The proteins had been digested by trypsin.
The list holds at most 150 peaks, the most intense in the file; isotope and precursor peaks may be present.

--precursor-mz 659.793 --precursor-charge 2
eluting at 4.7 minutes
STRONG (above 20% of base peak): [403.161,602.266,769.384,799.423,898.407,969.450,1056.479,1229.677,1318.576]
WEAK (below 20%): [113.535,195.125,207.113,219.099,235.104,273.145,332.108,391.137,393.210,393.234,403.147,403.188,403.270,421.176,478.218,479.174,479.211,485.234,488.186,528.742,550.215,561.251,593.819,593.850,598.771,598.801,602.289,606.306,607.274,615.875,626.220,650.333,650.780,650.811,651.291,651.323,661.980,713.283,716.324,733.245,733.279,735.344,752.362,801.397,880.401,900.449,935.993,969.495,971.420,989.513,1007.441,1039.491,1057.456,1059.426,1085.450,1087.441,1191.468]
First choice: DFSAEYKEDSK
Assignment confidence: confident
PTMs: none
Chemical formula: C57H83N13O23
Share of listed intensity explained: 43%
Cleavages seen: 8 of 10
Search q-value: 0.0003
Precursor neutral mass: 1317.571 Da
Order not fixed by the main ion series: E8-D9, S10-K11
What each peak is: 478.218 -> y4 | 606.306 -> y5 | 769.384 -> y6 | 898.407 -> y7 | 969.450 -> y8 | 485.234 -> y8^2 | 1056.479 -> y9 | 528.742 -> y9^2 | 602.289 -> y10^2 | 421.176 -> b4 | 550.215 -> b5 | 713.283 -> b6 | 1085.450 -> b9 | 752.362 -> y6-17 | 880.401 -> y7-18 | 403.161 -> b4-18 | 235.104 -> a2 | 1057.456 -> a9 | 650.780 -> prec-18^2 | 651.291 -> prec-17^2 | 332.108 -> internal EDS